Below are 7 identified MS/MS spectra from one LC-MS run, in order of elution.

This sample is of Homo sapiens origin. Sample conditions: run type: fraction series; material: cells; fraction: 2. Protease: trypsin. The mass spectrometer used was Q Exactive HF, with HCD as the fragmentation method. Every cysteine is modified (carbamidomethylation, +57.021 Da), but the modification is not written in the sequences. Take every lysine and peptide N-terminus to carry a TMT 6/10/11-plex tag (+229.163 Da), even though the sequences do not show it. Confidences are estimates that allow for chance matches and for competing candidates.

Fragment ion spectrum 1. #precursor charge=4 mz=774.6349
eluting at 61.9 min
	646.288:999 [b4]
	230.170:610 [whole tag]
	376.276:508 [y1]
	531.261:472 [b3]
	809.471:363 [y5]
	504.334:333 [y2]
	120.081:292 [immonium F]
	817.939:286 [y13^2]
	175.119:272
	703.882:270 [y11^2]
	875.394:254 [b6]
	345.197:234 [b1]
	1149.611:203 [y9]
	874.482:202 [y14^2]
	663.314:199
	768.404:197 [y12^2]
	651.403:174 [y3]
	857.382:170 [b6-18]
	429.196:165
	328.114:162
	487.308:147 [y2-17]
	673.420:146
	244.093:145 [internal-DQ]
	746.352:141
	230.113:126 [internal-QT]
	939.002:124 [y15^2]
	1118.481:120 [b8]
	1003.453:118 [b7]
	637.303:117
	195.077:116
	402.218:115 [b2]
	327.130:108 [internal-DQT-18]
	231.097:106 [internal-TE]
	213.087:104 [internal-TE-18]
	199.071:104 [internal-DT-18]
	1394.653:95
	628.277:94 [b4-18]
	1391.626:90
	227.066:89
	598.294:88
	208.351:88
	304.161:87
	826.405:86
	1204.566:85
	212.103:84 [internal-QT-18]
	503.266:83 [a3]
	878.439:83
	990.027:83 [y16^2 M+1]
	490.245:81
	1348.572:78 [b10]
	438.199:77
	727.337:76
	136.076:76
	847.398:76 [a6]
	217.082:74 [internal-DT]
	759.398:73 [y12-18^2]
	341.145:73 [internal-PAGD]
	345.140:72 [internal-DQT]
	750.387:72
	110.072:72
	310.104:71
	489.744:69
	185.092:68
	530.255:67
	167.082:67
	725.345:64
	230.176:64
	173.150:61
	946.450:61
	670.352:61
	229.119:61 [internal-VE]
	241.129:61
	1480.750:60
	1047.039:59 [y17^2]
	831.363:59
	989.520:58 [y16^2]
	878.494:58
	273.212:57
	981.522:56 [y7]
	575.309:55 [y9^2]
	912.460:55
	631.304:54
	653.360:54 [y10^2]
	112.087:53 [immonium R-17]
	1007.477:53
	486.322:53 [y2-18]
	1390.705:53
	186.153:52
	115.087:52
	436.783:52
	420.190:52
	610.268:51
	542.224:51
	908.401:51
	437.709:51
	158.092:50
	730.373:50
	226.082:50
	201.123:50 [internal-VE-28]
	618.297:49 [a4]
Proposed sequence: DGEDQTQDTELVETRPAGDGTFQK, probability 99%
Precursor neutral mass: 3094.510 Da
Probable co-eluting peptide: DYELQTMTYR (2+, m/z 774.88): y1 175.119, b3 637.303, b4 750.387, y7 912.460, y9 1204.566

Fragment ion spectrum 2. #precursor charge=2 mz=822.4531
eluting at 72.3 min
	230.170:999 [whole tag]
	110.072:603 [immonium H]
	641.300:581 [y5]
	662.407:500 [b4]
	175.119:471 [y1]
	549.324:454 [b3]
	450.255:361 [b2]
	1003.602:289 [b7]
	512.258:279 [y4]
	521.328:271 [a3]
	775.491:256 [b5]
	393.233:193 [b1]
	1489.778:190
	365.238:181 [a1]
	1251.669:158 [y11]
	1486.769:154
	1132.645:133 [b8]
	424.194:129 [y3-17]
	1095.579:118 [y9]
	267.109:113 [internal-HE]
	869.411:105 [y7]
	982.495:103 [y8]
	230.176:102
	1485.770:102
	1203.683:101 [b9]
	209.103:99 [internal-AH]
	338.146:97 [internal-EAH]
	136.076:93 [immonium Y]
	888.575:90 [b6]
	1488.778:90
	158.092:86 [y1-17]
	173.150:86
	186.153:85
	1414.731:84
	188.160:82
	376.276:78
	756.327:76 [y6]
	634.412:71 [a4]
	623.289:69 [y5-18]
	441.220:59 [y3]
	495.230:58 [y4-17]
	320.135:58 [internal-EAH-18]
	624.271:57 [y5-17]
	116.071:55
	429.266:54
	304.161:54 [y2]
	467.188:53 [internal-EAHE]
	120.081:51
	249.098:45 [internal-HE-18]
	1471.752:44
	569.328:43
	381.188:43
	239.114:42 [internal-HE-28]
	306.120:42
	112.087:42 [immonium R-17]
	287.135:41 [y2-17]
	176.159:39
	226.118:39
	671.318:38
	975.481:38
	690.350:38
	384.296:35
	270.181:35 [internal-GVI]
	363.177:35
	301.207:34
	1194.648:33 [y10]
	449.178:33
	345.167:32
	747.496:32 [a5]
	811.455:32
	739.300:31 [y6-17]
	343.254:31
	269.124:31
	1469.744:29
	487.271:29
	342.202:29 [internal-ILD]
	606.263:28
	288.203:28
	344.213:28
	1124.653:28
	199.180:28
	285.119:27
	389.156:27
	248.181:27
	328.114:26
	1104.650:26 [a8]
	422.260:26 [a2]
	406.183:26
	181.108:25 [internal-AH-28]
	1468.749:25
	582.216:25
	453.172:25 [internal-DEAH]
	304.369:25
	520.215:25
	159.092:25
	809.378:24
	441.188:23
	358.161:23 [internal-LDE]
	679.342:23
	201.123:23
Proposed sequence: YGVIILDEAHER, probability 99%
Taxon: Homo sapiens
Precursor neutral mass: 1642.892 Da

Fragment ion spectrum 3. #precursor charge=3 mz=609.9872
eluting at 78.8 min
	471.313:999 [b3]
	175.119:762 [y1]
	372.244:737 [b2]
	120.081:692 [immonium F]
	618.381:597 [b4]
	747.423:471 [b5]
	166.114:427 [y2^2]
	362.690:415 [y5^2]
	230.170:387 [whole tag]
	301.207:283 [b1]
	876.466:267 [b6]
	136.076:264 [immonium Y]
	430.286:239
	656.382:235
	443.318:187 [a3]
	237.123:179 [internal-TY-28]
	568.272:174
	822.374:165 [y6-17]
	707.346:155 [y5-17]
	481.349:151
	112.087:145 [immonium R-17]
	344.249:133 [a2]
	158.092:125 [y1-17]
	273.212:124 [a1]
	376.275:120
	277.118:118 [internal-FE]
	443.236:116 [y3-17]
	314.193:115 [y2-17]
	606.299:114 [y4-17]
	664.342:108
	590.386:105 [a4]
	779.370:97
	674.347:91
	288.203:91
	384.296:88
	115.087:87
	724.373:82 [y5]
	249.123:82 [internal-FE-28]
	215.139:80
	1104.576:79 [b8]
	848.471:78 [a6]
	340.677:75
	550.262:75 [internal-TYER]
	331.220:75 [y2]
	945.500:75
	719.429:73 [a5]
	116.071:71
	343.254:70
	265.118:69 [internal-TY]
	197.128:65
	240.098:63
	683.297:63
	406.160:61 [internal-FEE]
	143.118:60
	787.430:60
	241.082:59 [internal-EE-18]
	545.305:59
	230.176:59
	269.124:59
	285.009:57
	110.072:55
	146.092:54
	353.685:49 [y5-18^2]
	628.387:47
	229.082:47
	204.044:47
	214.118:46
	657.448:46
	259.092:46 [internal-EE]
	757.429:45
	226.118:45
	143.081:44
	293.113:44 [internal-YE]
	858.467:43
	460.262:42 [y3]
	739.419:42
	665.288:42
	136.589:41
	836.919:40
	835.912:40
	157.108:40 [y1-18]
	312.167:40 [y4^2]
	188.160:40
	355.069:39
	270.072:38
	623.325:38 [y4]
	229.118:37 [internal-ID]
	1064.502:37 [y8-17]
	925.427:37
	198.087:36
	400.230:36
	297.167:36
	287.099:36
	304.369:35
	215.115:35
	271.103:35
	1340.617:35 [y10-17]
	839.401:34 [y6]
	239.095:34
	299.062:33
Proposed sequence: AAVFEEIDTYERR, probability 99%
Taxon: Homo sapiens
Precursor neutral mass: 1826.940 Da
Probable co-eluting peptide: LSPETQSAIEQEIR (3+, m/z 610.67): y2 288.203, b2 430.286, y4 545.305, b4 656.382, y5 674.347, b5 757.429, y6 787.430, y7 858.467, y8 945.500

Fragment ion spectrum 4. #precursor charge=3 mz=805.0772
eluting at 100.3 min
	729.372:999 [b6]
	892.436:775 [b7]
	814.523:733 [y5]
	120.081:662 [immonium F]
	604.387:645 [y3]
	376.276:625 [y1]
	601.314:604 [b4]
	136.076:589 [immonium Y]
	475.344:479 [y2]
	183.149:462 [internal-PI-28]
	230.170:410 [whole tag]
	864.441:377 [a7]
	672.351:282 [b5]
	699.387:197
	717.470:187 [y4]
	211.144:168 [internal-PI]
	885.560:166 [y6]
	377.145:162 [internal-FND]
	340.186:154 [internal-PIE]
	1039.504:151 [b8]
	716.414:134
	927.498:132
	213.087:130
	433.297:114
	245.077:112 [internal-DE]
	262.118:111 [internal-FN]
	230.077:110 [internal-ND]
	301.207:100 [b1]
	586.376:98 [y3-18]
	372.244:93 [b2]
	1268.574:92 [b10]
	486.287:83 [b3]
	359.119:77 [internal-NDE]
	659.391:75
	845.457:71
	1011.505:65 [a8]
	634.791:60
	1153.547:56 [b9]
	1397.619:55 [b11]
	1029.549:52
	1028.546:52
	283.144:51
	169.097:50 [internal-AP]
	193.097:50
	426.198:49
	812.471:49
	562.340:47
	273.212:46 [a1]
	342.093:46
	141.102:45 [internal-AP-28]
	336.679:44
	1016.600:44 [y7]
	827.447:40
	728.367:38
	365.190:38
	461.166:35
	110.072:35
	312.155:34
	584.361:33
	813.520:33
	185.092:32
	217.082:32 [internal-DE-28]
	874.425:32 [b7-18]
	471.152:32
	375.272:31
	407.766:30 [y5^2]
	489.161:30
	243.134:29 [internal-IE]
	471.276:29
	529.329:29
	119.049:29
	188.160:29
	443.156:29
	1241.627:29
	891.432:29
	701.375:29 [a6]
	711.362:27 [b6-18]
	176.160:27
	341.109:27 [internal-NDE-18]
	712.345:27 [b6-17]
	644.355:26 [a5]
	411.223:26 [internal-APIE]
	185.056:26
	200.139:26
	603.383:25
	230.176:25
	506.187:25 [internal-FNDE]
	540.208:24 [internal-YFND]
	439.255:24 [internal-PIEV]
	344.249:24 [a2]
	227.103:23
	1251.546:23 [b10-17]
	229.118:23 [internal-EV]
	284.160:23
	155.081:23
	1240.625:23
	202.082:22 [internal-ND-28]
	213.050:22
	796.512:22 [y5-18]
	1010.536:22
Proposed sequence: AANDAGYFNDEMAPIEVK, probability 99%
Taxon: Homo sapiens
Precursor neutral mass: 2412.210 Da

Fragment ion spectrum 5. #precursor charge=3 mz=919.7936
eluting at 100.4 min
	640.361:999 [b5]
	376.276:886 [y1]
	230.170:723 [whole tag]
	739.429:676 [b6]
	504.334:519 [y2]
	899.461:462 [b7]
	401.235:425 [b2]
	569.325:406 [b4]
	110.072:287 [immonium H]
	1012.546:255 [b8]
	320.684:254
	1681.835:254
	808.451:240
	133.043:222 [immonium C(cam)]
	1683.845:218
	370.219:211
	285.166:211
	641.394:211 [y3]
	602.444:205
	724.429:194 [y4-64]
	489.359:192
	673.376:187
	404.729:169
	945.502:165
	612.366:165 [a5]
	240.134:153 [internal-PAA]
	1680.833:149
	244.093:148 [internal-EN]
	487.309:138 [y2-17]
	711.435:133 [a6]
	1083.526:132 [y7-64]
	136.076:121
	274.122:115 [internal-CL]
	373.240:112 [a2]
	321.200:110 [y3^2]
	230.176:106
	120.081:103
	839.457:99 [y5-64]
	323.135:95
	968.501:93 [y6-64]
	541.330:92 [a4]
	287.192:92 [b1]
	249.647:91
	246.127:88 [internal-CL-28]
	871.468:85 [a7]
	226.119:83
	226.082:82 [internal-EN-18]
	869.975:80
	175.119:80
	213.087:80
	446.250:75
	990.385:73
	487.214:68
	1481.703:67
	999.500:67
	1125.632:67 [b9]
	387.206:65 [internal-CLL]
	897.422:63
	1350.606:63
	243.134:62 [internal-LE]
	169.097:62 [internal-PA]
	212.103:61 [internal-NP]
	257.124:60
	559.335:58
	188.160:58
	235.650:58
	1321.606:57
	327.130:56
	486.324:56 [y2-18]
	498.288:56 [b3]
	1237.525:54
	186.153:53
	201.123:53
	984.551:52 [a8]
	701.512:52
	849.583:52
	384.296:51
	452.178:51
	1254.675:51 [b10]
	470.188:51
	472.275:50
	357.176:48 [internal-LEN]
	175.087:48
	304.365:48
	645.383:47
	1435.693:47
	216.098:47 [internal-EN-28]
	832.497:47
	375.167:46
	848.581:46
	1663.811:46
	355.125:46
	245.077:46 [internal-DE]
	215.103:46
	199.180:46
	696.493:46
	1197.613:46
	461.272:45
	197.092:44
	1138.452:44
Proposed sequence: GNPAAVCLLENELDEDM(+15.99)HQK, probability 99%
Taxon: Homo sapiens
Precursor neutral mass: 2756.359 Da

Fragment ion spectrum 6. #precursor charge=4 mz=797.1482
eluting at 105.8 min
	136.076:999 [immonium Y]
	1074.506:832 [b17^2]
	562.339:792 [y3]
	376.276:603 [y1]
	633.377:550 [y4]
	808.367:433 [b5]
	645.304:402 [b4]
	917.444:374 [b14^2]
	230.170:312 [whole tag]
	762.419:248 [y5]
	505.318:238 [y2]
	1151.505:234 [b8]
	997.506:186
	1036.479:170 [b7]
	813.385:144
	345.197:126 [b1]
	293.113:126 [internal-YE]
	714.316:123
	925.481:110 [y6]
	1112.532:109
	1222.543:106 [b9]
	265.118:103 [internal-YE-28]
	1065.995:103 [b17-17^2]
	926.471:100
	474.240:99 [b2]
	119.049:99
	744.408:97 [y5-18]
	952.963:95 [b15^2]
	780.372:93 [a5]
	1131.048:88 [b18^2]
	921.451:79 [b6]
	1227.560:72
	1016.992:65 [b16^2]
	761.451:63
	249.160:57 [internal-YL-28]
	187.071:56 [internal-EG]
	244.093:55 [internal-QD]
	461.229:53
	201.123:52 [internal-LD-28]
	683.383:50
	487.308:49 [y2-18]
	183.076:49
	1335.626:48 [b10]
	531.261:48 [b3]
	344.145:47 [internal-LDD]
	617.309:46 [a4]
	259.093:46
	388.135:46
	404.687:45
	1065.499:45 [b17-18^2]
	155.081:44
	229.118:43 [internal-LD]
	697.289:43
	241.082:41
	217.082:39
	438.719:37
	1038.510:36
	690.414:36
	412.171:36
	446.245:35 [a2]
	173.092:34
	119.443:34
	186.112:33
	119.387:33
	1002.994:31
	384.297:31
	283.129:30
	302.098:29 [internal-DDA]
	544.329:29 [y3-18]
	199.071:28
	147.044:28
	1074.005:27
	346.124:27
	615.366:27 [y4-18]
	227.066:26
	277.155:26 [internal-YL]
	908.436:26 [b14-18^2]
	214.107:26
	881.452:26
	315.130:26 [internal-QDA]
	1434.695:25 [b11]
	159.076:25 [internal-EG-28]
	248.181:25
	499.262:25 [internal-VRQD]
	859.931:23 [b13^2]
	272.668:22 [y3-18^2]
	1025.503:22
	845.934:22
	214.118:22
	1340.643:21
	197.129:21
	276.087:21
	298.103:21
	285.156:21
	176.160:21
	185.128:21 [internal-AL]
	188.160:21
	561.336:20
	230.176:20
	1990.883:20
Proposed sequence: DEGNYLDDALVRQDAQDLYEAGEK, probability 99%
Taxon: Homo sapiens
Precursor neutral mass: 3184.564 Da

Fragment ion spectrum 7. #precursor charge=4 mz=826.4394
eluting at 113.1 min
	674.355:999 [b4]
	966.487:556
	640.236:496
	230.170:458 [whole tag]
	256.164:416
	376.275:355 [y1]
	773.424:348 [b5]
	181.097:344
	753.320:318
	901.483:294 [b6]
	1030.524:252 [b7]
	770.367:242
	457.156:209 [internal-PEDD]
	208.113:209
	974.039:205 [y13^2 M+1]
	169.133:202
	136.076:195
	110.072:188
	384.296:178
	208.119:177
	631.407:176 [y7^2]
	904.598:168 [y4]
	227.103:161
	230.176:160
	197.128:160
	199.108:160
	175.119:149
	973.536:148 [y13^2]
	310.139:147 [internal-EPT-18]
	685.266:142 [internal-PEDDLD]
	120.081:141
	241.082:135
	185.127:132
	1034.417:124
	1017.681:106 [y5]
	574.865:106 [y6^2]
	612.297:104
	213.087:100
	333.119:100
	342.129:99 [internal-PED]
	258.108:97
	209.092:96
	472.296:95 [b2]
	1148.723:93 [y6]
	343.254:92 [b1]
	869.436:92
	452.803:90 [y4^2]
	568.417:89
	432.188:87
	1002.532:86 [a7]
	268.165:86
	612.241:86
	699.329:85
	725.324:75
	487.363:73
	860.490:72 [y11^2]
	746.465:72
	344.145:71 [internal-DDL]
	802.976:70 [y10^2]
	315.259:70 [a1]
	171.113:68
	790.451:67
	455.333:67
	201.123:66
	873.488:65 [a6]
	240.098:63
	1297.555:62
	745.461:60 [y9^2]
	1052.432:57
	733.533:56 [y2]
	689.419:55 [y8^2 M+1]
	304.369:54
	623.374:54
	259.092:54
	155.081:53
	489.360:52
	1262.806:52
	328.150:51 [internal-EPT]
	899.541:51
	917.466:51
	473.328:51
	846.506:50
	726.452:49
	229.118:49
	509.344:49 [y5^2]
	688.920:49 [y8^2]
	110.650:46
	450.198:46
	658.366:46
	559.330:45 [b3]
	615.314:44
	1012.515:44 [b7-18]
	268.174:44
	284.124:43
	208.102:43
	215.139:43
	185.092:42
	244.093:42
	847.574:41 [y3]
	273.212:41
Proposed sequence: IESDVQEPTEPEDDLDIMLGNKK, probability 99%
Taxon: Homo sapiens
Precursor neutral mass: 3301.728 Da